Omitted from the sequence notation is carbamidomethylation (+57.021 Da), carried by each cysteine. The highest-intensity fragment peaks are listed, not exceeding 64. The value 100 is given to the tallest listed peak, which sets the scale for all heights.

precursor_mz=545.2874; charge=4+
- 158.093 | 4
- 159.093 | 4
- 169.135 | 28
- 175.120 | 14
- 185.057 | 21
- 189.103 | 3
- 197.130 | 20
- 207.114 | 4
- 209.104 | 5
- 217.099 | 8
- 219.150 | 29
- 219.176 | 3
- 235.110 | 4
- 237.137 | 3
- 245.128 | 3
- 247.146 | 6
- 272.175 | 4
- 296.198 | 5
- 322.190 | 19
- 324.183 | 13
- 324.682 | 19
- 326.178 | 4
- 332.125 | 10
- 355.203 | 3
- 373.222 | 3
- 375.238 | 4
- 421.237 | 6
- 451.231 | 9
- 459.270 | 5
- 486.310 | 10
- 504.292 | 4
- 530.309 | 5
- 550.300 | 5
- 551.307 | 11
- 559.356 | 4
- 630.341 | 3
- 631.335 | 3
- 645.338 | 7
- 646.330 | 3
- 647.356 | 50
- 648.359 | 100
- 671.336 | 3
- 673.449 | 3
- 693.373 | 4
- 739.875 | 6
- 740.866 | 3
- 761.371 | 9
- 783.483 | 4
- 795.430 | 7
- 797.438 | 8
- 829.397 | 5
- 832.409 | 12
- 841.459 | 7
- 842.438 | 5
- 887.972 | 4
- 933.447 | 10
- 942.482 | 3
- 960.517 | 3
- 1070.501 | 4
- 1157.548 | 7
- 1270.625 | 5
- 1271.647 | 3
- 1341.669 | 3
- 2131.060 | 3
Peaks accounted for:
ion	m/z
a2	219.15
int(HAI)	322.19
y1	175.12
y7	832.41
y8	933.45
y4	486.31
y6	761.37
y10	1157.55
b2	247.15
y13^2	739.88
y11	1270.63
int(PVV)	296.20
y1-17	158.09
y2	272.18
y9	1070.50
y12	1341.67
y3-18	355.20
y12^2	671.34
y3	373.22
Rank 1: VFSAPVVHAISHTACDITPR
Probability: 99%
Modifications: only the fixed ones; Formula: C96H152N28O28S; Mass error: +7.0 ppm; Intensity explained: 26%; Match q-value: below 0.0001; Stretches of unproven order: V1-F2, S3-V7, C15-D16

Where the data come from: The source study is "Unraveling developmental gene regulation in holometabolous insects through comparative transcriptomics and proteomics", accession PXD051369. Source species: Bombyx mori. Cryo-milled whole animals lysed in LDS/DTT, short NuPAGE gel run, in-gel trypsin digestion, C18 StageTips; 50 cm C18 nanoLC, Orbitrap Exploris 480, positive mode, top-20 DDA; MaxQuant LFQ. Recorded for this sample: material: whole animal; time: egg, freshly laid (white); stage: egg. Protease for the digest: trypsin. Fragmentation was carried out by HCD, with Orbitrap Exploris 480 as the instrument.